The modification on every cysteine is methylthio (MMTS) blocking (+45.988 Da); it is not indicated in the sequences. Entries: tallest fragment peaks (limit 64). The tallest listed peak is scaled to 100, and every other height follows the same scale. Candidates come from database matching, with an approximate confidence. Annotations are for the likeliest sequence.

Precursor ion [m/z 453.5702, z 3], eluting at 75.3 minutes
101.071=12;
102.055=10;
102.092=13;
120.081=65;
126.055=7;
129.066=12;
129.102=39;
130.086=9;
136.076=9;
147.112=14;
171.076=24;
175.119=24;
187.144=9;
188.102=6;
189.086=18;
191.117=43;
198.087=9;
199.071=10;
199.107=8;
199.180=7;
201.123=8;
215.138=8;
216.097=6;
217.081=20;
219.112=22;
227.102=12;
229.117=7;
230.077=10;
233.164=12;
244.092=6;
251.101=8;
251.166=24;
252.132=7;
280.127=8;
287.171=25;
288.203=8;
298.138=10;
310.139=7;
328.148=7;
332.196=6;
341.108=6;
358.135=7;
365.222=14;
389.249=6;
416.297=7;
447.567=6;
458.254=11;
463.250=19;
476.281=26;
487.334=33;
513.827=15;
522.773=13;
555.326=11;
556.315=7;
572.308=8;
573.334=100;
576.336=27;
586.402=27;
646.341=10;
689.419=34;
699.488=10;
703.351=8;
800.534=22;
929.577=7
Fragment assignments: 175.119: y1 | 288.203: y2 | 389.249: y3 | 476.281: y4 | 573.334: y5 | 287.171: y5++ | 217.081: b2 | 555.326: y5-H2O | 199.071: b2-H2O | 298.138: b3-H2O | 102.055: a1 | 189.086: a2 | 447.567: p-H2O+++ | 358.135: QDN internal | 101.071: imm. Q
Peptide: ESVQDNLPSTIR (very strong, 99%)
Mods: none
Monoisotopic mass: 1357.6838 Da
Matched intensity: 29%
Observed mass: 1357.689 Da
Residues the ladder does not order: E1-S2, V3-L7

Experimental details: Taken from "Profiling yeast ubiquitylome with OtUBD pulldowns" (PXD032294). Species sampled: Saccharomyces cerevisiae. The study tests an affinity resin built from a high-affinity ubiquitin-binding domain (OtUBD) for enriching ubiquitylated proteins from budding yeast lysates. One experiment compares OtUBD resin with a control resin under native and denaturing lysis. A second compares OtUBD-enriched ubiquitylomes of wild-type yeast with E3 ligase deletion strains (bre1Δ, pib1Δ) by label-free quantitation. Sample details: material: whole cell lysate, affinity pulldown eluate; medium: YPD; time: mid-exponential phase. Proteins were subjected to digestion with trypsin. Run on Q Exactive.